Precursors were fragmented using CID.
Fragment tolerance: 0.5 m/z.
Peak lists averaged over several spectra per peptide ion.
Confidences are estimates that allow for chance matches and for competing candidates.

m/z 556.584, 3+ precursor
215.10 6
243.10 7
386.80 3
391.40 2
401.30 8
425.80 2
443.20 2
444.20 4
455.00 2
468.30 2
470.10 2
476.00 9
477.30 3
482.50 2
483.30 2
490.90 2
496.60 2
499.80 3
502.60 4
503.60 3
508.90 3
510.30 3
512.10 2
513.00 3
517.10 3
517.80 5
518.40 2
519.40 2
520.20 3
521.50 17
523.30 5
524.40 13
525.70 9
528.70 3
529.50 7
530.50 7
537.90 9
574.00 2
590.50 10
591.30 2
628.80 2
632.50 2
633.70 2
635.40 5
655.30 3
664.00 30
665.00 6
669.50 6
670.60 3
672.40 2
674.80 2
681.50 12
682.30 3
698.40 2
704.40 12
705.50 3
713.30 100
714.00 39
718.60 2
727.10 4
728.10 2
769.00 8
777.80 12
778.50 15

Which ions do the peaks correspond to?
y3 +PER (401.30); y5 +SF (635.40); y6++ +H (386.80); y9++ +YED (590.50); y10++ +M[+15.9949] (664.00); y11++ +V (713.30); y11+++ (476.00); y12++ +E (777.80); b2 +IE (243.10); y11-H2O++ (704.40); y12-H2O++ (769.00)

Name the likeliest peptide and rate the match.
IEVM[+15.9949]YEDHSFPER
Est. probability: 0.99

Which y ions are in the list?
y3, y5, y6, y9, y10, y11 and y12.

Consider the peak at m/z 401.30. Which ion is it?
mz=401.30; ion=y3; description=the last 3 residues (PER), charge 1+

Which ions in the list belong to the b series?
b2.

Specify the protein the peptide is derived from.
26S proteasome regulatory subunit rpn2 (rpn2, O74762), residues 55 to 67.